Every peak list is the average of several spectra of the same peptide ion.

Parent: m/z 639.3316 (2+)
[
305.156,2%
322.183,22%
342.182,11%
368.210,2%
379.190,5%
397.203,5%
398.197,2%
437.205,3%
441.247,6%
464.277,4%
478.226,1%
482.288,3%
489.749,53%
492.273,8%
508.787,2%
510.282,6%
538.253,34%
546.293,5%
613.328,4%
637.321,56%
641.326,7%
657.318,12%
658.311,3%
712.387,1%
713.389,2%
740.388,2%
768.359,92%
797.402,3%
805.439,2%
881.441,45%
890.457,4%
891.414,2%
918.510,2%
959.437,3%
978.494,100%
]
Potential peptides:
  EGLPLMVTDFR, firm
Mods: none
Elemental formula: C57H92N14O17S
Explained intensity: 95%
Backbone bonds with an ion: 8 of 10
Order taken from the database: E1-G2, F10-R11
Marked peaks: 978.494 (y8), 768.359 (y6), 637.321 (y5), 489.749 (y8++), 881.441 (y7), 538.253 (y4), 322.183 (y2), 657.318 (PLMVTD internal), 342.182 (PLM internal), 492.273 (b5-H2O), 641.326 (b6), 441.247 (PLMV internal), 510.282 (b5), 379.190 (b4-H2O), 546.293 (y9++), 397.203 (b4), 613.328 (a6), 437.205 (y3), 658.311 (PLMVTD internal isotope), 482.288 (a5), 740.388 (b7), 305.156 (y2-NH3), 712.387 (a7)

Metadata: Sample source (organism): Zea mays. Fragmentation was done with CID.